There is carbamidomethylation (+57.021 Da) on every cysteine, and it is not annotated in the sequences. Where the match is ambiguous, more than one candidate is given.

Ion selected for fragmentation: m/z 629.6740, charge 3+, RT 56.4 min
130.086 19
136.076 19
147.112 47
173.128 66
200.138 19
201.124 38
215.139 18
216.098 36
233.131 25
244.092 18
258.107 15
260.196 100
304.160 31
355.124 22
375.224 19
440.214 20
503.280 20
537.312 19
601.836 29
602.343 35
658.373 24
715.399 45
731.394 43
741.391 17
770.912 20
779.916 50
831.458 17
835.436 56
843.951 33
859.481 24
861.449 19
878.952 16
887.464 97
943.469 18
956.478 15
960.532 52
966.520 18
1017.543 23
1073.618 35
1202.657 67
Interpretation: LSQENIELTKEVQDLK
Assignment confidence: very strong
Close rivals: none close
Chemical formula: C81H139N21O30
Error: +0.3 ppm
Explained intensity: 81%
Organism: Nasonia vitripennis
Residues the ladder does not order: none
Marked peaks:
y1	147.112
y2	260.196
y3	375.224
y4	503.280
y5	602.343
y6	731.394
y7	859.481
y8	960.532
y9	1073.618
y9++	537.312
y10	1202.657
y10++	601.836
y11++	658.373
y12++	715.399
y13++	779.916
y14++	843.951
y15++	887.464
b2	201.124
y1-NH3	130.086
y13-H2O++	770.912
y14-NH3++	835.436
y15-NH3++	878.952
b4-H2O	440.214
a2	173.128
internal LT	215.139
internal SQ	216.098
internal EN	244.092
internal QE	258.107

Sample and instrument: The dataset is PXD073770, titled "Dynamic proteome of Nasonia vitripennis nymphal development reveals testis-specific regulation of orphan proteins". The sample under study is from Nasonia vitripennis. Cleavage enzyme: trypsin. Spectra were acquired on Q Exactive HF.